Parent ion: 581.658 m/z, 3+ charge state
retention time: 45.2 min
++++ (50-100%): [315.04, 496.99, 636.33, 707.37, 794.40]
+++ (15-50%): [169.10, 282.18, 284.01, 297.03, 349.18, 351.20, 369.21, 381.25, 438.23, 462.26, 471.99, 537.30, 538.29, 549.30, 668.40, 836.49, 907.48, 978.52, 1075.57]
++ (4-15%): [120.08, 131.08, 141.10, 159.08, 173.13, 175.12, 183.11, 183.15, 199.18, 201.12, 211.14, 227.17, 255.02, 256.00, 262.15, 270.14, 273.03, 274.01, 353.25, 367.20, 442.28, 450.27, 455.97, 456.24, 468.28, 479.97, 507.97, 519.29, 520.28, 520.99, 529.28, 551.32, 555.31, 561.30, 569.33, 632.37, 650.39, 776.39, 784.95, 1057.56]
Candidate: LSSPLAVPALSASSLSSR
Conf.: 0.99
Modified residues: none | Elemental formula: C75H131N21O26 | Theoretical neutral mass: 1741.9574 Da | Matched intensity: 61% | Protein match: Zinc finger protein 692 (ZNF692, Q9BU19) | Measured neutral mass: 1741.952 Da | Residues the ladder does not order: L1-S2, S3-A6
Annotated peaks: internal-SA-CO 131.08 | internal-PA-CO 141.10 | internal-SA 159.08 | internal-PA 169.10 | a2 173.13 | y1 175.12 | b2-H2O 183.11 | internal-PL-CO 183.15 | b2 201.12 | internal-PL 211.14 | y2 262.15 | b3-H2O 270.14 | internal-PLA 282.18 | y3 349.18 | b4-H2O 367.20 | internal-SPLA 369.21 | internal-PLAV 381.25 | y4 462.26 | y11-H2O 2+ 529.28 | y11 2+ 538.29 | y5 549.30 | b6-H2O 551.32 | b6 569.33 | y6 636.33 | b7-H2O 650.39 | b7 668.40 | y7 707.37 | y8-H2O 776.39 | y8 794.40 | b9 836.49 | y9 907.48 | y10 978.52 | y11-H2O 1057.56 | y11 1075.57

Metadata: This one is from Homo sapiens. Fragmentation technique: HCD.